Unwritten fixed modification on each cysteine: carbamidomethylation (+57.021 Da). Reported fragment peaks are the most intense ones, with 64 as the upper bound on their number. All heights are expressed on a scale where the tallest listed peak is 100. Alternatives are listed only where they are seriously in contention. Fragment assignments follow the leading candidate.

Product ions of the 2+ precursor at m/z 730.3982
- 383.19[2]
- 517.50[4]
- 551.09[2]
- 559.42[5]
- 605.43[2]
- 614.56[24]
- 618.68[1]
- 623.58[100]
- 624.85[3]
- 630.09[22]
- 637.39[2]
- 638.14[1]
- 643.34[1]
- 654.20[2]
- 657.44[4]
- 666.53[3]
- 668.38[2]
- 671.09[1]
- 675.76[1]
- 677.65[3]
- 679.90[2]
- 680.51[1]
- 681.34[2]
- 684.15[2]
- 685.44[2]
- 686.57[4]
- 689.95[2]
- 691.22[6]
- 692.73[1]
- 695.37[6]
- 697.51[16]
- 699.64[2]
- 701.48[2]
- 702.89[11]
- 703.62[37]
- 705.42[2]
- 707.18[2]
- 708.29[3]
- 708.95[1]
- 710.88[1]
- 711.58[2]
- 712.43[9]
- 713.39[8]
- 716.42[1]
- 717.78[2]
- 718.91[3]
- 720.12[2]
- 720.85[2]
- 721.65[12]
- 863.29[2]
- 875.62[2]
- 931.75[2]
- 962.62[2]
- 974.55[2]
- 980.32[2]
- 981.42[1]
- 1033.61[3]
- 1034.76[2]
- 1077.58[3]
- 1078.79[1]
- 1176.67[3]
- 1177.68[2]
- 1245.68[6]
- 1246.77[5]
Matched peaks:
- 383.19: y3 +VHK
- 875.62: y7
- 1033.61: y9 +GT
- 517.50: y9^2
- 1245.68: y11 +PD
- 623.58: y11^2
- 1077.58: b10
- 1176.67: b11 +V
- 614.56: y11-18^2
- 721.65: p-18^2
- 1034.76: y9 iso1
- 1177.68: b11 iso1
- 1246.77: y11 iso1
Match: TLPDGTHELIVHK - firm
Mods: none; Formula: C65H106N18O20; Error: -0.8 ppm; Intensity explained: 46%; Cleavages seen: 5 of 12; From protein: Dedicator of cytokinesis protein 4 (Dock4, P59764); Precursor neutral mass: 1458.782 Da

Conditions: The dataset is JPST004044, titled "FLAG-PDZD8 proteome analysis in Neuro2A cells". Biological source: Mus musculus. Sample details: strain: Neuro2A; material: cells; extract: FLAG immunoprecipitate. Protease used: trypsin. MS used: LTQ Orbitrap. Low-resolution MS/MS; allow 0.5 m/z on fragment masses.